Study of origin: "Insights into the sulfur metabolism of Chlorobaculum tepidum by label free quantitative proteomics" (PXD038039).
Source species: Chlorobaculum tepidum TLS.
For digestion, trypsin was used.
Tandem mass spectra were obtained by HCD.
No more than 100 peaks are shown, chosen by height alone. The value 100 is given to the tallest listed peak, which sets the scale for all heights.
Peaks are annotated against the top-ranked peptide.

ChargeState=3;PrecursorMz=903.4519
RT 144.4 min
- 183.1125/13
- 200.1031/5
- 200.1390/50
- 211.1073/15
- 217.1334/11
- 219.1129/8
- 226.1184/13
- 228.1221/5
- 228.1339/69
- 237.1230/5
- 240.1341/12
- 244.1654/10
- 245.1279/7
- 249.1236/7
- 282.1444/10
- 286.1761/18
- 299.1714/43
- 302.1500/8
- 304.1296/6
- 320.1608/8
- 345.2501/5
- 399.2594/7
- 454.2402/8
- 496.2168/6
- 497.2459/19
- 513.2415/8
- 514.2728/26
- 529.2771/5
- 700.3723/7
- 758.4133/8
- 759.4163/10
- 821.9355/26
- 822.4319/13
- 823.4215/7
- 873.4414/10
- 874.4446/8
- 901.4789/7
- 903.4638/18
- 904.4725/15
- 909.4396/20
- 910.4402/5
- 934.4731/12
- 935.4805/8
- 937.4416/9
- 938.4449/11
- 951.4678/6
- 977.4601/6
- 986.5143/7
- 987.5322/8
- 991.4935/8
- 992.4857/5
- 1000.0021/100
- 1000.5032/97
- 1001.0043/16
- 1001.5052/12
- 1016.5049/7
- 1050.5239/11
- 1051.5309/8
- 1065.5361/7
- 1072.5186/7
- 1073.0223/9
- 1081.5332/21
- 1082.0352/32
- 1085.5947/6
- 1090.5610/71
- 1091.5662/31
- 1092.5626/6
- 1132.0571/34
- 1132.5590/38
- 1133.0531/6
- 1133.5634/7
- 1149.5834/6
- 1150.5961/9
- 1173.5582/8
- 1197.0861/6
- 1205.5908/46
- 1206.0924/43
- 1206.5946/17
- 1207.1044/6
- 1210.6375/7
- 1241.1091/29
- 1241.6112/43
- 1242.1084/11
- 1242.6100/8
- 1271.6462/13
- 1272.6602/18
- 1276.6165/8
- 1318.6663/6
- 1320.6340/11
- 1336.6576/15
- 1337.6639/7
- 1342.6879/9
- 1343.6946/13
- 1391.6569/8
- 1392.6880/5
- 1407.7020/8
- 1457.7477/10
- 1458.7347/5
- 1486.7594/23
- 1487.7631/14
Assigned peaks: 514.2728 (y5); 700.3723 (y7); 934.4731 (y9); 1090.5610 (y11); 1205.5908 (y12); 1318.6663 (y13); 1486.7594 (y15); 821.9355 (y16^2); 1000.0021 (y20^2); 1081.5332 (y21^2); 1132.0571 (y22^2); 1241.1091 (y24^2); 228.1339 (b2); 299.1714 (b3); 497.2459 (y5-NH3); 249.1236 (y5-NH3^2); 991.4935 (y20-NH3^2); 1072.5186 (y21-H2O^2); 1197.0861 (y23-NH3^2); 211.1073 (b2-NH3); 282.1444 (b3-NH3); 529.2771 (b5-H2O); 200.1390 (a2); 219.1129 (internal AF); 226.1184 (internal PQ); 302.1500 (internal AFT-H2O); 320.1608 (internal AFT); 513.2415 (internal PGSDR); 822.4319 (y16^2 iso1); 935.4805 (y9 iso1); 1000.5032 (y20^2 iso1); 1001.0043 (y20^2 iso2); 1001.5052 (y20^2 iso3); 1073.0223 (y21-H2O^2 iso1); 1082.0352 (y21^2 iso1); 1091.5662 (y11 iso1); 1092.5626 (y11 iso2); 1132.5590 (y22^2 iso1); 1133.0531 (y22^2 iso2); 1133.5634 (y22^2 iso3); 1206.5946 (y12 iso1); 1241.6112 (y24^2 iso1); 1242.1084 (y24^2 iso2); 1242.6100 (y24^2 iso3); 1487.7631 (y15 iso1)
Peptide: NLAFTYPGSDRPALDGVSFSVPQGGR
Probability correct: 99%
Modifications: none | Molecular formula: C120H182N34O38 | Precursor error: -0.6 ppm | Bonds covered: 13 of 25 | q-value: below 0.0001 | From protein: ABC transporter, ATP-binding protein CydC (cydC, Q8KBG5) | Observed mass: 2707.334 Da | Residues whose order the peaks leave open: N1-L2, P7-D10, P12-A13, G16-V17, S18-F19, S20-V21, P22-R26